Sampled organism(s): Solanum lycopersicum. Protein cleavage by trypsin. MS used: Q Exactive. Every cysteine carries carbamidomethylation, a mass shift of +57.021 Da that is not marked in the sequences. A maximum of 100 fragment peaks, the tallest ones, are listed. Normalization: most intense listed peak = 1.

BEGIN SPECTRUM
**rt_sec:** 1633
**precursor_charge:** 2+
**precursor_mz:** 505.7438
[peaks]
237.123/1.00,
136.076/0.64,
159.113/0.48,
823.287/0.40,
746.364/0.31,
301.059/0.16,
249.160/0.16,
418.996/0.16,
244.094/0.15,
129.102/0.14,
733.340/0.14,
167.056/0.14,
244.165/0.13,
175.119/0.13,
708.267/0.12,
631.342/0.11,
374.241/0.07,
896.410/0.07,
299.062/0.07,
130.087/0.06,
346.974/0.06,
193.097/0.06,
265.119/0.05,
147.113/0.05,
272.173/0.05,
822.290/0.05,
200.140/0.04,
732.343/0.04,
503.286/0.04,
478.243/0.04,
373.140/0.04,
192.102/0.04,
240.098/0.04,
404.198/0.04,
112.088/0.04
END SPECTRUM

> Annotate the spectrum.
m/z 129.102: y1-18
m/z 130.087: y1-17
m/z 136.076: imm Y
m/z 147.113: y1
m/z 237.123: a2
m/z 244.094: internal DQ
m/z 265.119: b2
m/z 374.241: y3
m/z 503.286: y4
m/z 631.342: y5
m/z 746.364: y6

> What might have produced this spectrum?
TYDQENLK, probability 99%

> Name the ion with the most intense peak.
Peak at m/z 237.123, assigned a2: the first 2 residues (TY), charge 1+, minus CO.

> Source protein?
GYF domain-containing protein (A0A3Q7FFV1), residues 310 to 317.

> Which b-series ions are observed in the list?
b2.